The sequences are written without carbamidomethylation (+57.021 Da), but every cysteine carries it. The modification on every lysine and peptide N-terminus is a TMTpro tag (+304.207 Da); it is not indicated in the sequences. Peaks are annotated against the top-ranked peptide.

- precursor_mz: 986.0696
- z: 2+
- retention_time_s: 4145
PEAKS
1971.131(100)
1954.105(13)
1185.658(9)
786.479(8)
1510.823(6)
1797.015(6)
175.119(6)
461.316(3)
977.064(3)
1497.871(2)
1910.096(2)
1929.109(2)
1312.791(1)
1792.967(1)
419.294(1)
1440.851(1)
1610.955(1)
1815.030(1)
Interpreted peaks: [(175.119, "y1 +R"), (1185.658, "y11"), (1510.823, "y14 +PLD"), (461.316, "b1 +R"), (786.479, "b4 +PLD"), (1312.791, "b9"), (1440.851, "b10 +Q"), (1497.871, "b11 +G"), (1610.955, "b12 +L"), (1797.015, "b14 +AD"), (977.064, "prec-18^2+"), (1971.131, "prec")]
Interpretation: RPLDSVVLQQGLADR
Posterior probability: 0.99
Modifications: only the fixed ones
Formula: C79[13C]7H148N24[15N]2O26
Precursor mass error: +0.7 ppm
Bonds covered: 7 of 14
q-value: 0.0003
From protein: Mitochondrial chaperone BCS1 (Bcs1l, A6JVV4)
Location: 186-200
Organism: Rattus norvegicus
Observed mass: 1970.125 Da

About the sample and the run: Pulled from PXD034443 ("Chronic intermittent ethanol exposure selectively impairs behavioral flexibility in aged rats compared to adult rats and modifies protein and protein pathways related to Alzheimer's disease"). The sample was taken from Rattus norvegicus. Peptides were produced with trypsin as the protease. For these measurements the instrument was Q Exactive HF.